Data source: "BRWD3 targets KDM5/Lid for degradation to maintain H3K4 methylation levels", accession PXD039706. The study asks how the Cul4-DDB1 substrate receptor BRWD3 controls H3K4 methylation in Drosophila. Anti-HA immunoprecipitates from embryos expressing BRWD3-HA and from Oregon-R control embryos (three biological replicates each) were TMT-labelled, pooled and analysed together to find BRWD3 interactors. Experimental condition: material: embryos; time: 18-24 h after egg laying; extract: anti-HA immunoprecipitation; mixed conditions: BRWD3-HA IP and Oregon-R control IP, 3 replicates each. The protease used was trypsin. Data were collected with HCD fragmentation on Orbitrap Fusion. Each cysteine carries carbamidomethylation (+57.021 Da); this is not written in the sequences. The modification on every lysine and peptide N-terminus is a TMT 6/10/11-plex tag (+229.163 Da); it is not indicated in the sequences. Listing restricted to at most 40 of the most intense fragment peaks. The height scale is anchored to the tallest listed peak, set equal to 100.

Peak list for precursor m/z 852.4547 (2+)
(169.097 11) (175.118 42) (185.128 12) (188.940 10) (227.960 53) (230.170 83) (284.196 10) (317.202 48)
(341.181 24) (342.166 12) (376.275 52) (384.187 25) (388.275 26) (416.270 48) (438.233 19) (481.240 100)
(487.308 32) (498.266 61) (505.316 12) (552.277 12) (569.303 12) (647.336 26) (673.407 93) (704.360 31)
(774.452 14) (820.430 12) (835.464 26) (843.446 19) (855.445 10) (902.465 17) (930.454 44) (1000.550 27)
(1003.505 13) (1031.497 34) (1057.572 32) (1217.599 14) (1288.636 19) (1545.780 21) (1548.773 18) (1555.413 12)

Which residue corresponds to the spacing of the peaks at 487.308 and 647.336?
The step is 160.028; cysteine (C) with carbamidomethylation has residue mass 160.031 and matches it.

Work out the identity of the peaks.
376.275 (y1); 505.316 (y2); 673.407 (y4); 774.452 (y5); 1000.550 (y7); 1057.572 (y8); 1217.599 (y9); 1288.636 (y10); 317.202 (b1); 416.270 (b2); 487.308 (b3); 647.336 (b4); 704.360 (b5); 930.454 (b7); 1031.497 (b8); 388.275 (a2); 902.465 (a7); 1003.505 (a8); 843.446 (parent-H2O++); 169.097 (int. PA); 230.170 (intact tag)

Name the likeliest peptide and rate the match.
{"SVACGPETPAEK": "very high"}

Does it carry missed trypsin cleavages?
There are none.